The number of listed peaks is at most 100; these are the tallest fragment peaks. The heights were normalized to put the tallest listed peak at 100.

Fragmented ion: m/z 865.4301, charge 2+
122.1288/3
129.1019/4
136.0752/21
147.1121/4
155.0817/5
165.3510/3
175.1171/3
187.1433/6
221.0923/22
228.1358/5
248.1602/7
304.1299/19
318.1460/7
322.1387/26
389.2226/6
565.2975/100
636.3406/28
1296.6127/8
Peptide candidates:
1. YGTLNGGANFVAPGYTK (very likely)
Chemical formula: C79H116N20O24
Precursor mass error: -0.9 ppm
Backbone bonds with an ion: 6 of 16
From protein: Uncharacterized protein (PIP1-10, A0A0R0LB64)
Peak labels:
* 147.1121 = y1 +K
* 248.1602 = y2 +T
* 565.2975 = y5 +PGY
* 636.3406 = y6 +A
* 221.0923 = b2 +YG
* 322.1387 = b3 +T
* 129.1019 = y1-H2O
* 304.1299 = b3-H2O
* 155.0817 = PG internal
* 228.1358 = LN internal
* 318.1460 = PGY internal
* 136.0752 = imm(Y)

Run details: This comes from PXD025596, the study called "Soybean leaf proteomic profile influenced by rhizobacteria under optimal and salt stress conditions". The specimen is from Glycine max. The sample: material: leaf; setting: growth chamber, vermiculite; time: 28 days after planting. Digestion protease: trypsin. Spectra were acquired on Q Exactive HF.